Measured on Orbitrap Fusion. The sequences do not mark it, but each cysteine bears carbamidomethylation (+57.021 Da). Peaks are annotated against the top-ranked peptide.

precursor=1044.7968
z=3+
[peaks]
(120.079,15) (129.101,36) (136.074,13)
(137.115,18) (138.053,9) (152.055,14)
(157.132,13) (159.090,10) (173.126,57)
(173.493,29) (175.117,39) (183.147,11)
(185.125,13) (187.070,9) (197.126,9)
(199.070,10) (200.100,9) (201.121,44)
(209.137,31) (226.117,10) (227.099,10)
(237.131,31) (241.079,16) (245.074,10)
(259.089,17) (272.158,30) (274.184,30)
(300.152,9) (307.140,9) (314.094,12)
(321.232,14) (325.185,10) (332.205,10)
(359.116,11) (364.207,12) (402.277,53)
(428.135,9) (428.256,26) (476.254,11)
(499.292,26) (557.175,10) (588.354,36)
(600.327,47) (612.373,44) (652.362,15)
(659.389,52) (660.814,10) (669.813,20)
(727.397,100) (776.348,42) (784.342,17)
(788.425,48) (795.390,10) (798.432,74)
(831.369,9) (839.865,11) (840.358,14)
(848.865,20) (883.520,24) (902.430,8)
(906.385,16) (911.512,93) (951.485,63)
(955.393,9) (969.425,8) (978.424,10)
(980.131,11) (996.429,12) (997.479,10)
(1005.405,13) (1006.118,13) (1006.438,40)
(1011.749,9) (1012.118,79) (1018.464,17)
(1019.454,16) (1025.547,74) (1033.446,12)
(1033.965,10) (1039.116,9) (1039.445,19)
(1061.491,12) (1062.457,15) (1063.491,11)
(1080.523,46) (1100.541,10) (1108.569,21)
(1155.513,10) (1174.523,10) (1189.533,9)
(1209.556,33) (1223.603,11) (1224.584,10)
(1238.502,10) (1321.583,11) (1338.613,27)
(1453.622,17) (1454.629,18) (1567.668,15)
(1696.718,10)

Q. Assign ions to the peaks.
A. y1 +R 175.117 | y2 +V 274.184 | y3 +K 402.277 | y4 +W 588.354 | y5 +A 659.389 | y6 +E 788.425 | y7 +Y 951.485 | y7^2+ 476.254 | y8 +E 1080.523 | y9 +E 1209.556 | y10 +E 1338.613 | y10^2+ 669.813 | y11 +D 1453.622 | y12 +N 1567.668 | y12^2+ 784.342 | y13 +E 1696.718 | y13^2+ 848.865 | y14^2+ +D 906.385 | b4 428.256 | b5 +A 499.292 | b6 +L 612.373 | b7 +D 727.397 | b7^2+ 364.207 | b8 +A 798.432 | b9 +L 911.512 | b10 +N 1025.547 | b12 +T[+79.9663]D 1321.583 | b15^2+ +DEN 840.358 | y8-NH3 1063.491 | y10-H2O^2+ 660.814 | y13-H2O^2+ 839.865 | y15-NH3^2+ 955.393 | y16-H3PO4^2+ 1005.405 | b11-NH3 1189.533 | b12-H3PO4 1223.603 | a9 883.520 | precursor-H3PO4^3+ 1012.118 | precursor-NH3^3+ 1039.116 | internal LA-CO 157.132 | internal SL-CO 173.126 | internal LA 185.125 | internal DA 187.070 | internal SL 201.121 | internal EE-H2O 241.079 | internal DE 245.074 | internal EE 259.089 | internal SLA 272.158 | internal ALD 300.152 | internal DEN 359.116 | imm. Y 136.074 | imm. W 159.090 | precursor-NH3^3+ iso1 1039.445 | y11 iso1 1454.629

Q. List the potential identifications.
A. RSLAALDALNT[+79.9663]DDENDEEEYEAWKVR 0.99

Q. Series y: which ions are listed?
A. y1, y2, y3, y4, y5, y6, y7, y8, y9, y10, y11, y12, y13 and y14.

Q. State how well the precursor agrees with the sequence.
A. The error is -1.1 ppm, given a calculated m/z of 1044.7980.